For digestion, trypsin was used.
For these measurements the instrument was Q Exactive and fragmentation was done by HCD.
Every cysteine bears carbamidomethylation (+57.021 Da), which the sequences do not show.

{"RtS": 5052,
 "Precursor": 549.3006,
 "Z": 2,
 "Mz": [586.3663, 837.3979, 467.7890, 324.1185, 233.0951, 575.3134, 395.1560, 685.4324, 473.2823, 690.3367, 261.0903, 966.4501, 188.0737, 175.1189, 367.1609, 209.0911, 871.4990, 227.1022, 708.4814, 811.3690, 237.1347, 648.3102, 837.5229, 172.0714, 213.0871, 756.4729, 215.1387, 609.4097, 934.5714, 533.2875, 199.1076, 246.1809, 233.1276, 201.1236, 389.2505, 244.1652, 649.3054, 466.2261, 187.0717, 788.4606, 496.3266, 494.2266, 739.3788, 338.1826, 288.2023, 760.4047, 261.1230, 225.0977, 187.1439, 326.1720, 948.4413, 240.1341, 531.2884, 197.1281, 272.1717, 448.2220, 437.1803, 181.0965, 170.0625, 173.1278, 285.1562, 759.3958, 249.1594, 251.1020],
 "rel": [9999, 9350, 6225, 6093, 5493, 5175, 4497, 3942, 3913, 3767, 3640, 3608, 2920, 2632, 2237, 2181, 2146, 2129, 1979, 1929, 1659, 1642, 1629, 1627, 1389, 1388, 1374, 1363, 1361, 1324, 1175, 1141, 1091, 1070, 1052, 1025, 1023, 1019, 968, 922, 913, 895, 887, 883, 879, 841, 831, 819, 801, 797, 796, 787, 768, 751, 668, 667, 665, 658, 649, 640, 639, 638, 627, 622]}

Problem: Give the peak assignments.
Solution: 175.1189: y1, 288.2023: y2, 473.2823: y4, 586.3663: y5, 685.4324: y6, 756.4729: y7, 871.4990: y8, 227.1022: b2, 209.0911: b2-H2O, 324.1185: b3-H2O, 395.1560: b4-H2O, 494.2266: b5-H2O, 199.1076: a2

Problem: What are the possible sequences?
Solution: EPDAVINAIR (prob. 99%)

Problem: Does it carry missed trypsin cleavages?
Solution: Zero.

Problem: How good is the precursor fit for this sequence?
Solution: Compared with the calculated m/z (549.3011), the error amounts to -0.9 ppm.

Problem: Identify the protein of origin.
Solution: Ribonuclease Y (rny, O67622), residues 433 to 442.

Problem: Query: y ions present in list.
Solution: y1, y2, y4, y5, y6, y7 and y8.